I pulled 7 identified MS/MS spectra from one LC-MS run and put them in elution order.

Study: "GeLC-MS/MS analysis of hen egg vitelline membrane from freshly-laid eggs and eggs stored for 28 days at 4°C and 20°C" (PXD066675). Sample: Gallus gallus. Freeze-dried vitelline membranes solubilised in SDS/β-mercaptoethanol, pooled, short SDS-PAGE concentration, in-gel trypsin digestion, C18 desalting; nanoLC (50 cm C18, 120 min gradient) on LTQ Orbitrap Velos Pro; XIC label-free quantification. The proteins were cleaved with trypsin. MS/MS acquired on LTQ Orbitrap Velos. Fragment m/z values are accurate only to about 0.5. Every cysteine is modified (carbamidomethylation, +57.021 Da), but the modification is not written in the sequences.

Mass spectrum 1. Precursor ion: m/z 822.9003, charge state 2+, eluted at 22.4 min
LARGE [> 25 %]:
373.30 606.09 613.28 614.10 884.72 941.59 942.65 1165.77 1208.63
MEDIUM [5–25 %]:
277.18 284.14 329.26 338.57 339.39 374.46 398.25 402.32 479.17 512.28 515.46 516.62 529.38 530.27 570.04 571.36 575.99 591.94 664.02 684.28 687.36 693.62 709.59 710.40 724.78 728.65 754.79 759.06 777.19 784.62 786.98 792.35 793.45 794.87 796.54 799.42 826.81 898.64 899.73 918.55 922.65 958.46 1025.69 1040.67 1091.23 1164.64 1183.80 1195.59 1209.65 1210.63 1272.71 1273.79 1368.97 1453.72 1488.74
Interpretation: AGMCPAVGSSPTRPTR
Assignment confidence: 99%
Theoretical neutral mass: 1643.7872 Da | Backbone bonds with an ion: 6 of 15 | Observed mass: 1643.786 Da
Peaks accounted for: {"y3": 373.30, "y4": 529.38, "y9": 958.46, "y13 2+": 693.62, "y14 2+": 759.06, "b7": 687.36, "b10": 918.55, "b13": 1272.71, "y6-NH3": 710.40, "y7-H2O": 796.54, "y9-NH3": 941.59, "y12-NH3": 1208.63, "b15-NH3": 1453.72, "y9-NH3 isotope": 942.65, "y12-NH3 isotope": 1209.65, "b13 isotope": 1273.79}

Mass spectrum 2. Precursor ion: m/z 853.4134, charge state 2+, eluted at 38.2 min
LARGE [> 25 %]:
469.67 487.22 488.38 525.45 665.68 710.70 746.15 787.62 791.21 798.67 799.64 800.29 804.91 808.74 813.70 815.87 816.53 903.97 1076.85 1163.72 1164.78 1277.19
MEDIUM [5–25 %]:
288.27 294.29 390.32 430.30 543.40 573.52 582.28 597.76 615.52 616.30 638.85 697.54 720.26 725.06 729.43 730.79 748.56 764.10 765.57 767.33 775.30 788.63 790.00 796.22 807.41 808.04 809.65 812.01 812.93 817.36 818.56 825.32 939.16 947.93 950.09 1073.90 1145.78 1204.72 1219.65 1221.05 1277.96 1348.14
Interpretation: GTEAALSECTAKPWGK
Assignment confidence: 99%
Theoretical neutral mass: 1704.8141 Da | Backbone bonds with an ion: 9 of 15 | Observed mass: 1704.812 Da
Peaks accounted for: {"y3": 390.32, "y4": 487.22, "y5": 615.52, "y7": 787.62, "y9": 1076.85, "y10": 1163.72, "y15 2+": 825.32, "b3": 288.27, "b5": 430.30, "b6": 543.40, "b12": 1219.65, "y10-H2O": 1145.78, "b6-H2O": 525.45, "y4 isotope": 488.38, "y7 isotope": 788.63, "y10 isotope": 1164.78}

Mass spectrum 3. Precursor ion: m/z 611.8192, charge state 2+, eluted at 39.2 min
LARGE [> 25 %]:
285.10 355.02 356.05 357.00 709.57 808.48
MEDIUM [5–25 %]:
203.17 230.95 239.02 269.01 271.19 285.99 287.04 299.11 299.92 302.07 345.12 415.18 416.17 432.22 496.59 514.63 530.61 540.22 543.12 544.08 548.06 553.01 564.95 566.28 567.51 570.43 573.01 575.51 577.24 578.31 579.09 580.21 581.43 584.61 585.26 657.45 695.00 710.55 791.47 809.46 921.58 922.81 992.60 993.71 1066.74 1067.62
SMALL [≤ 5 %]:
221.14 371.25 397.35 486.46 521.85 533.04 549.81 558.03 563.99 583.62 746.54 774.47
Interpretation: TEALVNYSPTK
Assignment confidence: 99%
Theoretical neutral mass: 1221.6241 Da | Backbone bonds with an ion: 6 of 10 | Observed mass: 1221.624 Da
Peaks accounted for: {"y3": 345.12, "y4": 432.22, "y6": 709.57, "y6 2+": 355.02, "y7": 808.48, "y8": 921.58, "y9": 992.60, "b2": 230.95, "b3": 302.07, "b4": 415.18, "y5-H2O": 577.24, "y5-NH3": 578.31, "b4-H2O": 397.35, "b7-NH3": 774.47, "a2": 203.17, "y6 isotope": 710.55, "y7 isotope": 809.46, "y9 isotope": 993.71}

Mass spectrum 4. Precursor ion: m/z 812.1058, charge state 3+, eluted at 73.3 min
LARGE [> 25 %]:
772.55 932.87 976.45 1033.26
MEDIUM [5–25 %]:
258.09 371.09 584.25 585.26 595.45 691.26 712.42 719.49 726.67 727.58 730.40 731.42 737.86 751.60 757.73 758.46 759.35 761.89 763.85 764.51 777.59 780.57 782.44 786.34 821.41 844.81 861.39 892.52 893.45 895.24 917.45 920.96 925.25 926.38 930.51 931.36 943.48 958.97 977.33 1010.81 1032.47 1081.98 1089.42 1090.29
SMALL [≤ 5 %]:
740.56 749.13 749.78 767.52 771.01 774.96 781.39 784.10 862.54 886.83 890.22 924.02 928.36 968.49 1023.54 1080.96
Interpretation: SGLLISSEKEGLSLKAPEYGVEK
Assignment confidence: 90%
Theoretical neutral mass: 2433.3003 Da | Backbone bonds with an ion: 7 of 22 | Observed mass: 2433.296 Da
Peaks accounted for: {"y5": 595.45, "y7": 821.41, "y8": 892.52, "y17 2+": 932.87, "y18 2+": 976.45, "y20 2+": 1089.42, "y20 3+": 726.67, "b4": 371.09, "y8 isotope": 893.45}

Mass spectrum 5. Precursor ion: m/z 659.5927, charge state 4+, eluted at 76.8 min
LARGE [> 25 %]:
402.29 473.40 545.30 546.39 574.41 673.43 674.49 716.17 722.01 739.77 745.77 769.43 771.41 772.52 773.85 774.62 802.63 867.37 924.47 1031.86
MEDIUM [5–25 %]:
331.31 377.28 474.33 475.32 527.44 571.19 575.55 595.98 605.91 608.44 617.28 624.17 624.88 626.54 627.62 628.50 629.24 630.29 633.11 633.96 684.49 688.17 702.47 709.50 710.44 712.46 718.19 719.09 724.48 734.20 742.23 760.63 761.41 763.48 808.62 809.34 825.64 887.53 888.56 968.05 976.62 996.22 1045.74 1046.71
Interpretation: VLLRYDSEKAELEWNSGATAAVGR
Assignment confidence: 99%
Theoretical neutral mass: 2634.3402 Da | Backbone bonds with an ion: 10 of 23 | Observed mass: 2634.342 Da
Peaks accounted for: {"y3": 331.31, "y4": 402.29, "y5": 473.40, "y6": 574.41, "y8": 702.47, "y11 2+": 545.30, "b6": 760.63, "b8": 976.62, "b12 2+": 709.50, "b13 2+": 773.85, "b14 2+": 867.37, "b18 2+": 1031.86, "b20 3+": 745.77, "b21 3+": 769.43, "y8-H2O": 684.49, "b19 3+ or y14-H2O 2+": 722.01, "y19 2+ or b17 2+": 996.22, "y6 isotope": 575.55}

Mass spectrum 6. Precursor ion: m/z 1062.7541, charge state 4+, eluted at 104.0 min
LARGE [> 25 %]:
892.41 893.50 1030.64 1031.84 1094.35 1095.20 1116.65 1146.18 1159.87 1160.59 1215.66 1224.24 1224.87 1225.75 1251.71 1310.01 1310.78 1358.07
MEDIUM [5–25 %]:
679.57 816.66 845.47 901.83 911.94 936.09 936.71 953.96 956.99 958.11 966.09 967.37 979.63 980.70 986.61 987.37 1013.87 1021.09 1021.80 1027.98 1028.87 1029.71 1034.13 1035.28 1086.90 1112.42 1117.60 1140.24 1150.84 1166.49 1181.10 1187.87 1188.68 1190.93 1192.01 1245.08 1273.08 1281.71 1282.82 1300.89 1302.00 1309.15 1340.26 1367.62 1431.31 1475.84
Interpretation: ISQAVHGAFM(+15.99)ELSEDGIEMAGSTGVIEDIKHSPESEQFR
Assignment confidence: 85%
Theoretical neutral mass: 4246.9787 Da | Backbone bonds with an ion: 9 of 38 | Observed mass: 4246.987 Da
Peaks accounted for: {"y7": 892.41, "y8": 979.63, "y9": 1116.65, "y11 2+": 679.57, "y20 2+": 1094.35, "y21 2+": 1159.87, "y24 2+": 1309.15, "y26 2+": 1431.31, "b17 2+": 901.83, "b18 2+": 966.09, "b12-H2O": 1282.82, "b15 2+ or y22 3+": 816.66, "y22 2+ or b35 3+": 1224.24, "y11 or y25-H2O 2+": 1358.07, "y7 isotope": 893.50, "y9 isotope": 1117.60}

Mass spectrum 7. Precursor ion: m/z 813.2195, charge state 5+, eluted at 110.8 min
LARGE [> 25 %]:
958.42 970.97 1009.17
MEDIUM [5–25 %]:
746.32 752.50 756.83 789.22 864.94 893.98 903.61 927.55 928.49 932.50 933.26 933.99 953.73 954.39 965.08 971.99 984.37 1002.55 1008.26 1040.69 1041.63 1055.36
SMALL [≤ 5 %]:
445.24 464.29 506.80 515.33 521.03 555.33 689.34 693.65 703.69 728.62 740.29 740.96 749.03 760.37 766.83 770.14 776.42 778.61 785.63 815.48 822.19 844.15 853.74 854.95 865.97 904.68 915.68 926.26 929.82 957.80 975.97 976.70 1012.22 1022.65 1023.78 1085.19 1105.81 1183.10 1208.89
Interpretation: SFVASHIANILDSDEVGIEDLKSHVEEALKGNEVPTAK
Assignment confidence: 90%
Theoretical neutral mass: 4061.0593 Da | Backbone bonds with an ion: 7 of 37 | Observed mass: 4061.061 Da
Peaks accounted for: {"y5": 515.33, "y8": 815.48, "y24 3+": 864.94, "y25 3+": 903.61, "y26 3+": 932.50, "y27 3+": 970.97, "b9": 927.55, "b10 or b29 3+": 1040.69, "b9 isotope": 928.49}